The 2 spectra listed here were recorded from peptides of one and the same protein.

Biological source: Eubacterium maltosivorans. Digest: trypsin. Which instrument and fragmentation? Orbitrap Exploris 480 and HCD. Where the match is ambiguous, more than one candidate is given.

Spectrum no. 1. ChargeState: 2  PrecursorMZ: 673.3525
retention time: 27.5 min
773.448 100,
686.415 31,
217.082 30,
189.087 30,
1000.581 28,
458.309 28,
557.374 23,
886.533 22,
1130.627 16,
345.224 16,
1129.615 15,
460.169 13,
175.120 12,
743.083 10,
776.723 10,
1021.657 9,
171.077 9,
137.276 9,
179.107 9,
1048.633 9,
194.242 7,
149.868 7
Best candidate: SEENLSEVLAVR
Estimated probability: 99%
Identified fragments: [(175.120, "y1"), (189.087, "a2"), (217.082, "b2"), (345.224, "y3"), (458.309, "y4"), (460.169, "b4"), (557.374, "y5"), (686.415, "y6"), (773.448, "y7"), (886.533, "y8"), (1000.581, "y9"), (1129.615, "y10"), (1130.627, "y10 isotope")]

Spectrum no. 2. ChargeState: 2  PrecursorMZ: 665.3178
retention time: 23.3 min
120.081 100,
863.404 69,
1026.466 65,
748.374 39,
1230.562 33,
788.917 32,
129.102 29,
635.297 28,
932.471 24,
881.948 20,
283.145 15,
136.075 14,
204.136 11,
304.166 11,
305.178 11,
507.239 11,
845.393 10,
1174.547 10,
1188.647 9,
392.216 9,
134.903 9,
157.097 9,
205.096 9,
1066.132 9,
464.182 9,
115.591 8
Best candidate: VGFYDLQDSTGK
Estimated probability: 99%
Identified fragments: [(120.081, "imm F"), (129.102, "a2"), (136.075, "imm Y"), (157.097, "b2"), (204.136, "y2"), (205.096, "int. GF"), (304.166, "b3"), (305.178, "y3"), (392.216, "y4"), (507.239, "y5"), (635.297, "y6"), (748.374, "y7"), (845.393, "y8-H2O"), (863.404, "y8"), (1026.466, "y9"), (1230.562, "y11")]

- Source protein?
  Lysine--tRNA ligase (lysS, A0A4P9C887).

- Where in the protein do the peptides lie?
  SEENLSEVLAVR (2-13), VGFYDLQDSTGK (69-80).

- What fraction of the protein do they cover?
  Covered residues: 24/488 (5%).